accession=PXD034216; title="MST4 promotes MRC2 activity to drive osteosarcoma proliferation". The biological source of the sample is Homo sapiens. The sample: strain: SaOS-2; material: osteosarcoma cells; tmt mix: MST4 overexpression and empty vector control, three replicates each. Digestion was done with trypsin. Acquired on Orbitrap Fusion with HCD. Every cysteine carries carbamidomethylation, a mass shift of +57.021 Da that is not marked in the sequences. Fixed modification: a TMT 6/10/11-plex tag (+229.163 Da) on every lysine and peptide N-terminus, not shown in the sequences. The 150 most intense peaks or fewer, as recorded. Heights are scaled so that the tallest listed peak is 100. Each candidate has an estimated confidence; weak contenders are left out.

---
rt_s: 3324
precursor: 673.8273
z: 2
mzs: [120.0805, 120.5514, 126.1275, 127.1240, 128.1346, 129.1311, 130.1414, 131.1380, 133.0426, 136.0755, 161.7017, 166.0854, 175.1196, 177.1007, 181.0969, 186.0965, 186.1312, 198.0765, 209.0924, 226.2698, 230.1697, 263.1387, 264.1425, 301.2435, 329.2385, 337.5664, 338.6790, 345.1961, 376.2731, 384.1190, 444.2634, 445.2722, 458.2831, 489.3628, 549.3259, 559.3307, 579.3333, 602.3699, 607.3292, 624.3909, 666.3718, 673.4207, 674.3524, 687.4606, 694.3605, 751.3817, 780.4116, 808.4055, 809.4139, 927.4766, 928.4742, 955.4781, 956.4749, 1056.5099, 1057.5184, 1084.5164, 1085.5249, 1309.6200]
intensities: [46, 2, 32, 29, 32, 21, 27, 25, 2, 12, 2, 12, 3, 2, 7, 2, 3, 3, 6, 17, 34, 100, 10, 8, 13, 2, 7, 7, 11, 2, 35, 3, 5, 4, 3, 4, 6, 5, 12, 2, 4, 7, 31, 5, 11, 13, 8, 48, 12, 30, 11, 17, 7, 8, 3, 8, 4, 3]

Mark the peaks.
166.0854: y1
263.1387: y2
329.2385: b1
444.2634: b2
607.3292: b3
694.3605: b4
751.3817: b5
808.4055: b6
955.4781: b7
1084.5164: b8
301.2435: a1
579.3333: a3
780.4116: a6
927.4766: a7
120.0805: imm. F
136.0755: imm. Y
230.1697: intact tag
126.1275: reporter ion
127.1240: reporter ion
128.1346: reporter ion
129.1311: reporter ion
130.1414: reporter ion
131.1380: reporter ion
264.1425: y2 13C
809.4139: b6 13C
928.4742: a7 13C
956.4749: b7 13C
1085.5249: b8 13C

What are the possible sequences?
VDYSGGFEPF - 99%

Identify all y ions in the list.
y1 and y2.

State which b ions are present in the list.
b1, b2, b3, b4, b5, b6, b7 and b8.